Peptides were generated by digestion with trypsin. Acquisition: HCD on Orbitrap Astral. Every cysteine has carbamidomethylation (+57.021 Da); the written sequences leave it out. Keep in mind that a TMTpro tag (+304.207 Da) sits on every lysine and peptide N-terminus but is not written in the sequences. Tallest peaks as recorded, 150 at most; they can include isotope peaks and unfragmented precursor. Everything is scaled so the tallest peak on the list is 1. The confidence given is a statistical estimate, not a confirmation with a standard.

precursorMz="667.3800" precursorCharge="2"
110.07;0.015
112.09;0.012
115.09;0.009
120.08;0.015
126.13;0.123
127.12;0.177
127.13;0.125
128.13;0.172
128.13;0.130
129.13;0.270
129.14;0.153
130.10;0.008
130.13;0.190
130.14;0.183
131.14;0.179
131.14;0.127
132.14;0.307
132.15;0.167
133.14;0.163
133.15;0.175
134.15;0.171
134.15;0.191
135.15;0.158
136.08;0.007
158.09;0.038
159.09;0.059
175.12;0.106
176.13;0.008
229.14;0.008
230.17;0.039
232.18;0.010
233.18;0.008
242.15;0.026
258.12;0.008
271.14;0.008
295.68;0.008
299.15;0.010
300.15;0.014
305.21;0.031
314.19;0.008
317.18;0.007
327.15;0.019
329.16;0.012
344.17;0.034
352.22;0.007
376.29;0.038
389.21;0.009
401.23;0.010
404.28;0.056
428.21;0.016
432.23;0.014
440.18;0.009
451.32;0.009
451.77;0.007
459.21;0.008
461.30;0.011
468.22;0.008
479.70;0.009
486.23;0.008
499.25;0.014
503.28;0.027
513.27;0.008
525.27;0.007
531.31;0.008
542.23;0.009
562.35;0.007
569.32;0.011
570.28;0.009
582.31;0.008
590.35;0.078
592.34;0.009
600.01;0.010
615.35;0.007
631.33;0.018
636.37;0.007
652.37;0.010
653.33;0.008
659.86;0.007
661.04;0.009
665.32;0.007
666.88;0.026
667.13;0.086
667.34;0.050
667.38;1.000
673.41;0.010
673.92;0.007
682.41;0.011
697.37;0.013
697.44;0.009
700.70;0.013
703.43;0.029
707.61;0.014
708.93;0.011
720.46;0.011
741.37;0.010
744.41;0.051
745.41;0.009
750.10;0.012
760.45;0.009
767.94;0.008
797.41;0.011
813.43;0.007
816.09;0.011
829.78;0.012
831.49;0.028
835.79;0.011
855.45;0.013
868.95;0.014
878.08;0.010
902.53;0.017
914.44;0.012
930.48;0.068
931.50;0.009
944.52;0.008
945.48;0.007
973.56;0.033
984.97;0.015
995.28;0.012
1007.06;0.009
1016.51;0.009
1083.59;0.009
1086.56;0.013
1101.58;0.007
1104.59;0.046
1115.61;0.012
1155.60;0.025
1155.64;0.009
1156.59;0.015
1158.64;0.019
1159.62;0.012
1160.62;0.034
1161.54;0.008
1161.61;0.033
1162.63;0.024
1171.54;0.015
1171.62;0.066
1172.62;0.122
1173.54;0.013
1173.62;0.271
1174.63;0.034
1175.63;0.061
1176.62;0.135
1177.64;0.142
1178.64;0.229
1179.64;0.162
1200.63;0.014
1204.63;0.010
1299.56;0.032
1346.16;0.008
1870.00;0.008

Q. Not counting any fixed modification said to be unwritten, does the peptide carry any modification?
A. None to report.

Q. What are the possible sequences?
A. VGELQAAWR - near certain, 99%

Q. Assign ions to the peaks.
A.
- R-NH3 immonium, 112.09
- tag reporter, 126.13
- tag reporter, 127.12
- tag reporter, 127.13
- tag reporter, 128.13
- tag reporter, 128.13
- tag reporter, 129.13
- tag reporter, 129.14
- tag reporter, 130.13
- tag reporter, 130.14
- tag reporter, 131.14
- tag reporter, 131.14
- tag reporter, 132.14
- tag reporter, 132.15
- tag reporter, 133.14
- tag reporter, 133.15
- tag reporter, 134.15
- tag reporter, 134.15
- tag reporter, 135.15
- y1-NH3, 158.09
- W immonium, 159.09
- y1, 175.12
- int GEL, 300.15
- cleaved tag, 305.21
- int AAW, 329.16
- y2-NH3, 344.17
- a1, 376.29
- b1, 404.28
- int GELQ, 428.21
- y3, 432.23
- b2, 461.30
- y4, 503.28
- a3, 562.35
- b3, 590.35
- y5, 631.33
- parent++, 667.38
- b4, 703.43
- y6, 744.41
- y6 M+1, 745.41
- b5, 831.49
- y7-H2O, 855.45
- b6, 902.53
- y8, 930.48
- b7, 973.56
- b8, 1159.62

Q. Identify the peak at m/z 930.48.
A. You are looking at y8 at m/z 930.48, which corresponds to the last 8 residues (GELQAAWR), charge 1+.